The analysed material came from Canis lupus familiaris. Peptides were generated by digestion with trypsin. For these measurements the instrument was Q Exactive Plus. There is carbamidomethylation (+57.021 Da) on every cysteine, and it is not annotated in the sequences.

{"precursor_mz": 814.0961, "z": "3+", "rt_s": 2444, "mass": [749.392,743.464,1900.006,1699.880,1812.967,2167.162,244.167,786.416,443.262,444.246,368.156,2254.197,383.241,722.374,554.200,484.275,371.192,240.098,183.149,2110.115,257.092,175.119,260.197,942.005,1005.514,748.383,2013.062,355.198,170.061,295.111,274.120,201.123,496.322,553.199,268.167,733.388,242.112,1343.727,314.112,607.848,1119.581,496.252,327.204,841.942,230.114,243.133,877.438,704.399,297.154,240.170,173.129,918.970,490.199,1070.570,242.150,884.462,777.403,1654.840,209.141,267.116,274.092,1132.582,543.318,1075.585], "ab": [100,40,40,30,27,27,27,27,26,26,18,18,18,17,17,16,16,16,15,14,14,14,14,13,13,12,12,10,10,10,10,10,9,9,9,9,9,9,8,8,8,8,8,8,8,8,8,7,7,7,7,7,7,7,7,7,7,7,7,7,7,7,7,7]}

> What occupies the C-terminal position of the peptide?
It is lysine (K).

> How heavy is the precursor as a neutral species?
It comes to 2439.266 Da, via (m/z − 1.00728) × 3.

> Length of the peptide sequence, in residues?
It has 21 residues.

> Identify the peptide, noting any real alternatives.
WSGPLSLQEVEERPQHALHVK 99%

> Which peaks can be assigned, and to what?
1900.006,y16
1699.880,y14
1812.967,y15
2167.162,y19
786.416,y13²⁺
2254.197,y20
383.241,y3
371.192,internal-LQE
2110.115,y18
942.005,y16-NH3²⁺
2013.062,y17
355.198,internal-SGPL
274.120,b2
496.322,y4
268.167,internal-GPL
242.112,internal-SGP
1343.727,y11
607.848,y10²⁺
841.942,y14-NH3²⁺
777.403,y13-H2O²⁺
543.318,y9²⁺
1075.585,y19-NH3²⁺

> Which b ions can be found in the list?
b2.

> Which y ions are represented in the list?
y3, y4, y9, y10, y11, y13, y14, y15, y16, y17, y18, y19 and y20.

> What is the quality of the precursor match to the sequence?
Calculated m/z: 814.0959; error: +0.2 ppm.

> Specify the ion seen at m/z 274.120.
The annotation at m/z 274.120 is b2, which stands for the first 2 residues (WS), charge 1+.